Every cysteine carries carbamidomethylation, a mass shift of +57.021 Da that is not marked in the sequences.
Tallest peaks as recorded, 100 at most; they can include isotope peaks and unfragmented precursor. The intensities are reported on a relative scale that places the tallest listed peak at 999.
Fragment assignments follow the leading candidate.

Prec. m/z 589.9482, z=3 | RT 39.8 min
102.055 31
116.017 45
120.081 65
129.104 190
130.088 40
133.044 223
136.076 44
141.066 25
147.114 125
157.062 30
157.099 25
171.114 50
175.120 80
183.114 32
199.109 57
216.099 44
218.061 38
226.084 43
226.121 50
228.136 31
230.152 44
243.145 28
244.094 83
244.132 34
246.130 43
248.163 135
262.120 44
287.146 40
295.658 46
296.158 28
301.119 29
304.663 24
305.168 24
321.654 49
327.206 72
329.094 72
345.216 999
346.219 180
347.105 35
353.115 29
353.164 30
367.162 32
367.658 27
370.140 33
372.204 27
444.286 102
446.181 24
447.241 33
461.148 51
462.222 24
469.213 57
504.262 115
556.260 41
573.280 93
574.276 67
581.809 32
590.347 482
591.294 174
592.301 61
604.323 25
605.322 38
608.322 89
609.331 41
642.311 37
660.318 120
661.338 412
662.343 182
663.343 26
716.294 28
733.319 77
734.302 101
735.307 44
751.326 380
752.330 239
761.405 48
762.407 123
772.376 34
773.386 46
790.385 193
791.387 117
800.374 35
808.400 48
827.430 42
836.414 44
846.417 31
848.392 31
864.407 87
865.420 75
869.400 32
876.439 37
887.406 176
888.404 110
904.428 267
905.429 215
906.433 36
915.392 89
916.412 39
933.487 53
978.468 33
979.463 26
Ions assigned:
102.06: E immonium
120.08: F immonium
129.10: y1-H2O
130.09: y1-NH3
133.04: C(cam) immonium
147.11: y1
171.11: internal PT-CO
199.11: internal PT
216.10: internal NE-CO
218.06: internal GC
226.08: internal NE-H2O
226.12: b2-NH3
228.14: internal IN
230.15: y2-H2O
243.15: b2
244.09: internal NE
248.16: y2
262.12: internal NF
287.15: b6-H2O²⁺
301.12: internal NEG
327.21: y3-H2O
329.09: internal EGC-H2O
345.22: y3
346.22: y3 iso1
347.11: internal EGC
367.16: b7-H2O²⁺
372.20: b3-H2O
444.29: y4
447.24: b4
461.15: internal NEGC
504.26: b5
573.28: b6-H2O
604.32: y5
661.34: y6
662.34: y6 iso1
663.34: y6 iso2
733.32: b7-H2O
734.30: b7-NH3
735.31: b7-NH3 iso1
751.33: b7
752.33: b7 iso1
772.38: y7-H2O
790.39: y7
791.39: y7 iso1
836.41: a8
864.41: b8
887.41: y8-NH3
888.40: y8-NH3 iso1
904.43: y8
905.43: y8 iso1
906.43: y8 iso2
Candidate: KNFGGSCINEGCVPTK
Certainty: very high
Alternatives: -
Modifications: only the fixed ones
Error: +8.4 ppm
Matched intensity: 68%
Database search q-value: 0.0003
Residues the ladder does not order: K1-N2, F3-G4, S6-C7

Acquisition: The proteins had been digested by trypsin. Measured on Orbitrap Fusion Lumos (HCD).